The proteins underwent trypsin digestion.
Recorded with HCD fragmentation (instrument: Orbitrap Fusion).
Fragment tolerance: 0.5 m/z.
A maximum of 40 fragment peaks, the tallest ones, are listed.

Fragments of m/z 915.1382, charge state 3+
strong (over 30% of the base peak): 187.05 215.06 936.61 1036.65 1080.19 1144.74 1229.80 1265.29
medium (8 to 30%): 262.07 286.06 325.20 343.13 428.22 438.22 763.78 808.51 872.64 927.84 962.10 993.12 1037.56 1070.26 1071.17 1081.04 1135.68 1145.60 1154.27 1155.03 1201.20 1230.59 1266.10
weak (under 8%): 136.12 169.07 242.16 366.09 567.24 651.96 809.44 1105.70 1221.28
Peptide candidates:
  TLAGLESSIQQGQQQLSELRANESR, about even
  TIAGLESSIQQGQQQLSELRANESR, about even
Mass alone cannot separate the I and L versions.
Precursor neutral mass: 2742.393 Da
Identified fragments (first sequence):
mz,ion
262.07,y2
651.96,y11(2+)
808.51,y14(2+)
872.64,y15(2+)
936.61,y16(2+)
993.12,y17(2+)
1036.65,y18(2+)
1080.19,y19(2+)
1144.74,y20(2+)
1201.20,y21(2+)
1229.80,y22(2+)
1265.29,y23(2+)
215.06,b2
286.06,b3
343.13,b4
1071.17,y19-H2O(2+)
1135.68,y20-H2O(2+)
325.20,b4-H2O
438.22,b5-H2O
567.24,b6-H2O
187.05,a2
428.22,a5